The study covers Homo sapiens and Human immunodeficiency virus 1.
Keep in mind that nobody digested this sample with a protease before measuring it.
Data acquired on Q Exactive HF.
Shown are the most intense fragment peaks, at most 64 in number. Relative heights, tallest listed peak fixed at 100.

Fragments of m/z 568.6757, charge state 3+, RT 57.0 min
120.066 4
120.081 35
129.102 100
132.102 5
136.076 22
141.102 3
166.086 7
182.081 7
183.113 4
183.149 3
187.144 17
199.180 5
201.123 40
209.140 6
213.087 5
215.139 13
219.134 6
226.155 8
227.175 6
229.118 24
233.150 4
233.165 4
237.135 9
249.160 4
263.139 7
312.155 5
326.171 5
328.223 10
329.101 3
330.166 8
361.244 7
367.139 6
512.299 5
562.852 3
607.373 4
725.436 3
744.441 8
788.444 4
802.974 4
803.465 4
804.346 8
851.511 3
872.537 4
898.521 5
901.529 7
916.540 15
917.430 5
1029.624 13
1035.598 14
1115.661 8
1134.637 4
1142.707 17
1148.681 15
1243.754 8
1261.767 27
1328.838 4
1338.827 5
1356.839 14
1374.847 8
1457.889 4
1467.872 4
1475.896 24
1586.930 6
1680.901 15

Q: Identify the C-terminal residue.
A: Threonine (T)

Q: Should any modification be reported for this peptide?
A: Modifications to report: none.

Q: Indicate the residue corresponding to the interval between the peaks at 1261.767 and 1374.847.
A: Subtraction gives 113.080, which matches the residue mass of leucine or isoleucine (L/I) (113.084).

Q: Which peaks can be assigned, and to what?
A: 120.066 = y1 +T; 233.150 = y2 +L; 361.244 = y3 +K; 744.441 = y6 +HFV; 872.537 = y7 +K; 1035.598 = y8 +Y; 1148.681 = y9 +I; 1261.767 = y10 +L; 1374.847 = y11 +I; 1475.896 = y12 +T; 802.974 = y13++ +E; 229.118 = b2 +VE; 330.166 = b3 +T; 215.139 = y2-H2O; 1243.754 = y10-H2O; 1356.839 = y11-H2O; 1457.889 = y12-H2O; 1586.930 = y13-H2O; 312.155 = b3-H2O; 201.123 = a2; 199.180 = int. IL-CO; 227.175 = int. IL; 328.223 = int. TIL; 512.299 = int. KHFV; 120.081 = imm F; 136.076 = imm Y

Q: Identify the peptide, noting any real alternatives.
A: VETILIYKHFVKLT (prob. 99%)